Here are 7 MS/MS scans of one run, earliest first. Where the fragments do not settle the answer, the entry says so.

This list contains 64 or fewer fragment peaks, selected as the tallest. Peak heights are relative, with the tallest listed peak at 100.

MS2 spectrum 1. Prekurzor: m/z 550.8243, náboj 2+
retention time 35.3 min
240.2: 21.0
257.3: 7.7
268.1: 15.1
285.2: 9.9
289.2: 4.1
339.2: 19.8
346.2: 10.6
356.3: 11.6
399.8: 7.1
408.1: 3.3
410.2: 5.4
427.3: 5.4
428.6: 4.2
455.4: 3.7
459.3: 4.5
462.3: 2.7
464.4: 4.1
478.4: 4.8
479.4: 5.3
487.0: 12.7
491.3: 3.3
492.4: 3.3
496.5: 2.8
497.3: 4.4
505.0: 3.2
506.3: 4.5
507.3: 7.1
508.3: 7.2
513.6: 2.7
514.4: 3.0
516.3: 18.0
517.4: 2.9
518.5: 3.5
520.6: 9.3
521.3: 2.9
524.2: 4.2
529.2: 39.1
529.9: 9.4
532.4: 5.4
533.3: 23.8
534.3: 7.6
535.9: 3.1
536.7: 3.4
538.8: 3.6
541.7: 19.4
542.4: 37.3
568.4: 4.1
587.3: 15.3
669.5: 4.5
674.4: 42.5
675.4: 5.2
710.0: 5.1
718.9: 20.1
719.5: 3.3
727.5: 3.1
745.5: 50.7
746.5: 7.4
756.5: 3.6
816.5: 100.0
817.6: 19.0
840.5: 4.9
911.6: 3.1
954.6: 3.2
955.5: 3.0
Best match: [Carbamyl]-KLAASAGIGAAK (confidence 0.60); or K[Carbamyl]LAASAGIGAAK (confidence 0.25)
The peaks do not settle the modification site.
Species: Bacillus subtilis
Peak identities (first sequence): 816.5 -> y10; 745.5 -> y9; 674.4 -> y8; 339.2 -> b3-17; 541.7 -> p-18^2; 817.6 -> y10+i; 516.3 -> y6; 587.3 -> y7; 268.1 -> b2-17; 356.3 -> b3; 346.2 -> y4; 285.2 -> b2; 257.3 -> a2; 746.5 -> y9+i; 427.3 -> b4; 410.2 -> b4-17; 675.4 -> y8+i; 459.3 -> y5; 497.3 -> b5-17; 568.4 -> b6-17; 289.2 -> y3; 954.6 -> b11; 911.6 -> y11-18; 514.4 -> b5; 517.4 -> y6+i

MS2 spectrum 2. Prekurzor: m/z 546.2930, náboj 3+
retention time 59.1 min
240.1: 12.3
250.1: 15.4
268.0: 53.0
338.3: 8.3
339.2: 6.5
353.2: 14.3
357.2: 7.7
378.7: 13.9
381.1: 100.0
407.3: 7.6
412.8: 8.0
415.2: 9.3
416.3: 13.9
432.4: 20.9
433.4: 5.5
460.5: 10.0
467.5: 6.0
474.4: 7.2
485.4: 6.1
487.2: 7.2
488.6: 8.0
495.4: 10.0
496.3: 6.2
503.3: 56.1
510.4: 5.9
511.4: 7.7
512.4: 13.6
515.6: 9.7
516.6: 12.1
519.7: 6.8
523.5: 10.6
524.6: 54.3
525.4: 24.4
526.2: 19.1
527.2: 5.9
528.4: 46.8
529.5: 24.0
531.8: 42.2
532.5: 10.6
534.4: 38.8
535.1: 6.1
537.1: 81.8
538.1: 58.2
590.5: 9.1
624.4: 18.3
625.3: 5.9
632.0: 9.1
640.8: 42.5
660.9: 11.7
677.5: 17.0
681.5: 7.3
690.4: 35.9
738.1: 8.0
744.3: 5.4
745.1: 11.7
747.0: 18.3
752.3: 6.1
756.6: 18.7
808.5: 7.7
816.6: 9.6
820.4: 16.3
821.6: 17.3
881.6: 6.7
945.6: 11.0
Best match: [Carbamyl]-TLVTHQTGPDGQVIK (confidence 0.85)
Calculated mass: 1635.8580 Da
Species: Bacillus subtilis
Peak identities: 640.8 -> y12^2; 690.4 -> y13^2; 432.4 -> b8-18^2; 756.6 -> y7; 747.0 -> y14^2; 378.7 -> y7^2; 240.1 -> b2-18; 590.5 -> y11^2; 412.8 -> b7^2; 357.2 -> b3; 407.3 -> y8^2; 487.2 -> y4; 881.6 -> b8

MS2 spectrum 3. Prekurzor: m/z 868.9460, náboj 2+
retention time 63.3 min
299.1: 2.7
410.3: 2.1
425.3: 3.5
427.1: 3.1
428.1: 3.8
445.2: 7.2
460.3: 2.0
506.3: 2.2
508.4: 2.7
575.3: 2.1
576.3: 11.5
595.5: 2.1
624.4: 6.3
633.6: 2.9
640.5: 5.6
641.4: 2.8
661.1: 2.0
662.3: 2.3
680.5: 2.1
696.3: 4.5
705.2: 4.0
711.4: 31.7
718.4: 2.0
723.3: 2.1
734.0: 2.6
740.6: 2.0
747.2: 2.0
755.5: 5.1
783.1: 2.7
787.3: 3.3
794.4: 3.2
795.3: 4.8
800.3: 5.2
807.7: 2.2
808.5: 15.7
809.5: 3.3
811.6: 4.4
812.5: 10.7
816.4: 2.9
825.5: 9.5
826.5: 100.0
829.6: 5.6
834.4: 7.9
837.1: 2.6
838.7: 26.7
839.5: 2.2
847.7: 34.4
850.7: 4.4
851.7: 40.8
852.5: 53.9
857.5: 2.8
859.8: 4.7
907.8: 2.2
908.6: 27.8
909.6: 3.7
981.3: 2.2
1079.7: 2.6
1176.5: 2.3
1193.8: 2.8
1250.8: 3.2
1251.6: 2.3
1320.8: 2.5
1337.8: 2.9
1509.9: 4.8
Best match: QVTASGNK[Carbamyl]PDTSFITK (confidence 0.45); or QVTASGNK[Carbamyl]PDTSFLTK (confidence 0.45)
Mass alone cannot separate the I and L versions.
Peak identities (first sequence): 908.6 -> y8; 812.5 -> b8-17; 829.6 -> b8; 640.5 -> b7-18; 755.5 -> y14^2; 1509.9 -> y14; 794.4 -> y7-17; 1250.8 -> y11; 1337.8 -> y12; 1193.8 -> y10; 508.4 -> y4; 1079.7 -> y9; 1320.8 -> y12-17; 595.5 -> y5

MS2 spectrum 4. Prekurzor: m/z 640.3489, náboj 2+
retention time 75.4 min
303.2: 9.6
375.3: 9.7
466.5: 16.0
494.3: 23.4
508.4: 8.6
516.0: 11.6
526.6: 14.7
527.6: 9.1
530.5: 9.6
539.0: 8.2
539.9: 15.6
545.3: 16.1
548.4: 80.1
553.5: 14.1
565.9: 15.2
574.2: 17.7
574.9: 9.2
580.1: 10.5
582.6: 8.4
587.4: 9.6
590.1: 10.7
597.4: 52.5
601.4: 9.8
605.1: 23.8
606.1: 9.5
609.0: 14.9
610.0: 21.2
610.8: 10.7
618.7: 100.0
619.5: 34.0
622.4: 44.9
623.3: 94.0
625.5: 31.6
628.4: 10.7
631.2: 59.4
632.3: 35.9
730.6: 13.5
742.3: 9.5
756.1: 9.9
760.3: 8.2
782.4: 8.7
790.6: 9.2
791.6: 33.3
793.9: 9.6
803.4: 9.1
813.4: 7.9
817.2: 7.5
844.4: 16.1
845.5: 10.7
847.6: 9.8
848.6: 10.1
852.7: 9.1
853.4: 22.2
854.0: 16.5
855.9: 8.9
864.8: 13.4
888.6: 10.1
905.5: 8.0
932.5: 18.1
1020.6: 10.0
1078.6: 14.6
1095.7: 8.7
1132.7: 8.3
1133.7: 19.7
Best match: ALYEK[Carbamyl]SGLDLK (confidence 0.85)
Calculated mass: 1278.6820 Da
Species: Bacillus subtilis
Peak identities: 548.4 -> y9^2; 631.2 -> p-18^2; 605.1 -> y10^2; 1133.7 -> b10; 932.5 -> y8; 545.3 -> y5; 1078.6 -> y9-17; 1020.6 -> b9; 375.3 -> y3; 803.4 -> y7; 1095.7 -> y9; 905.5 -> b8

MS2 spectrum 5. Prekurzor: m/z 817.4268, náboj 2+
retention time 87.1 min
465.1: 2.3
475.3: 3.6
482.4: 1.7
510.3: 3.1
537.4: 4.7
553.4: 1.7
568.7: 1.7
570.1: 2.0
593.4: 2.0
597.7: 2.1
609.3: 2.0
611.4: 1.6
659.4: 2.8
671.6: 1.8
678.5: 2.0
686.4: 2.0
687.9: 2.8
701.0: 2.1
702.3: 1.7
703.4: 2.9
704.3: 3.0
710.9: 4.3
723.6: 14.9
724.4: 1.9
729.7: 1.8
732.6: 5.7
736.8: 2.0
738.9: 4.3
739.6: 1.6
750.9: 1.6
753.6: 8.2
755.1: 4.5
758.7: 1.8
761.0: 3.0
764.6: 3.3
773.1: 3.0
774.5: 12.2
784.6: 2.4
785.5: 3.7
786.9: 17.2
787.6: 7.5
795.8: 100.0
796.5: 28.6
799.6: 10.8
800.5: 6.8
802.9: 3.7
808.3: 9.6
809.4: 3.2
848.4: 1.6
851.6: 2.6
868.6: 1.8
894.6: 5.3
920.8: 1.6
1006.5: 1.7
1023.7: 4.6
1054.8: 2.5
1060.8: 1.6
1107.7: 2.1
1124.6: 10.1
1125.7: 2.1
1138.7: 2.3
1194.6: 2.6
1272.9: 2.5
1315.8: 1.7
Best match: LGPELTEK[Carbamyl]GENYLK (confidence 0.80)
Peak identities: 723.6 -> y6; 1124.6 -> y9; 808.3 -> p-18^2; 732.6 -> y12^2; 537.4 -> y4; 1023.7 -> y8; 510.3 -> b5; 761.0 -> y13^2; 1194.6 -> b11-17; 1125.7 -> y9+i; 1107.7 -> y9-17; 724.4 -> y6+i

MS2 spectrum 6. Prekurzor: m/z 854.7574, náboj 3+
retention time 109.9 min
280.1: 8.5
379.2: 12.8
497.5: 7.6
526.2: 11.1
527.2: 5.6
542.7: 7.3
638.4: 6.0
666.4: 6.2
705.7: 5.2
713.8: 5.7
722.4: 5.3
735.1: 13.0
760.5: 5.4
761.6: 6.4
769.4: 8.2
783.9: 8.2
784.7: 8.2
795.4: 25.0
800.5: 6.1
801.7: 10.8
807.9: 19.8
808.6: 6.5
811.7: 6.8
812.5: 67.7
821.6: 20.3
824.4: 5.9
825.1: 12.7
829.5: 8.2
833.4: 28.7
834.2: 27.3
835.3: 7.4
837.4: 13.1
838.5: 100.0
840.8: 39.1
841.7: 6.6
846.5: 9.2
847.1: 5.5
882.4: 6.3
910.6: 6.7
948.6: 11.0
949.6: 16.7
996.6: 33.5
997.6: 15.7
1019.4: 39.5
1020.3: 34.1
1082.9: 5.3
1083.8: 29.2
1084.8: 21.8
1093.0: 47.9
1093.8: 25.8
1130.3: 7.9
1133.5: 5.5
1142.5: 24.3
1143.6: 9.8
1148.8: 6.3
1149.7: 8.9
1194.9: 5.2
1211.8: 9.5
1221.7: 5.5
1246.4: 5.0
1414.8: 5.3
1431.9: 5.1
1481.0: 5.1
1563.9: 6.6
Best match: [Carbamyl]-VHVFPVQEDGSLQSPVSEAAHTGK (confidence 0.35)
Peak identities: 1093.0 -> y21^2; 1019.4 -> y20^2; 996.6 -> y10; 1083.8 -> y11 or y21-18^2; 833.4 -> b7-17; 1142.5 -> y22^2; 807.9 -> y23^3; 997.6 -> y10+i; 735.1 -> y15^2; 379.2 -> b3; 526.2 -> b4; 1211.8 -> y12; 280.1 -> b2; 800.5 -> y8; 722.4 -> b6

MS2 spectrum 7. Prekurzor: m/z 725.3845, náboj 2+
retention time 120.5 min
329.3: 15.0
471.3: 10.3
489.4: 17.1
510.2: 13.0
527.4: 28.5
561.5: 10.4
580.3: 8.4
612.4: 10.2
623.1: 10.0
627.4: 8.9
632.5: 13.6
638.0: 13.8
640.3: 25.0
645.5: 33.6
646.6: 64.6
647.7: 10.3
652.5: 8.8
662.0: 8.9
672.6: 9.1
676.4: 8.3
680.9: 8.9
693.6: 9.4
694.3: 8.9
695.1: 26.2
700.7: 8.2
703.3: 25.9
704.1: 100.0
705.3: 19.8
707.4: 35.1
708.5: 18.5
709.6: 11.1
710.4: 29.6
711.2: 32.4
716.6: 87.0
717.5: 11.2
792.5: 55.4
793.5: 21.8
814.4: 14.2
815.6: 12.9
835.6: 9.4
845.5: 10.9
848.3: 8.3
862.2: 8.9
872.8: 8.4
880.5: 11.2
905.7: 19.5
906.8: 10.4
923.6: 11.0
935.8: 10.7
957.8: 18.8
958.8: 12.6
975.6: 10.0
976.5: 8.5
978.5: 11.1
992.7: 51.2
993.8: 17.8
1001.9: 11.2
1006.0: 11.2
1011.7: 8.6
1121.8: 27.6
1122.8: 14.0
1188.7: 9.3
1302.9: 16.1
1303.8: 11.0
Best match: [Carbamyl]-DAVESIFGVKVDK (confidence 0.65)
Peak identities: 716.6 -> p-18^2; 646.6 -> y12^2; 792.5 -> y7; 992.7 -> y9; 645.5 -> y6; 527.4 -> b5-18; 1121.8 -> y10; 640.3 -> b6-18; 793.5 -> y7+i; 905.7 -> y8; 993.8 -> y9+i; 489.4 -> y4; 329.3 -> b3; 1122.8 -> y10+i; 906.8 -> y8+i; 561.5 -> y10^2; 975.6 -> y9-17; 1188.7 -> b11

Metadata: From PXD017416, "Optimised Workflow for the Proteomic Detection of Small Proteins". Sample from Bacillus subtilis subsp. subtilis str. 168. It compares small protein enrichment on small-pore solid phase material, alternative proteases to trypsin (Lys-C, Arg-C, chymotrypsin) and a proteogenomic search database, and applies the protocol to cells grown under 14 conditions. Experimental condition: strain: 168 trp+; material: cells; extract: Lys-C digest; method: LTQ Orbitrap Elite, CID. Enzymatic digestion was performed using trypsin. Dissociation method: CID. Fragment m/z values are accurate only to about 0.5.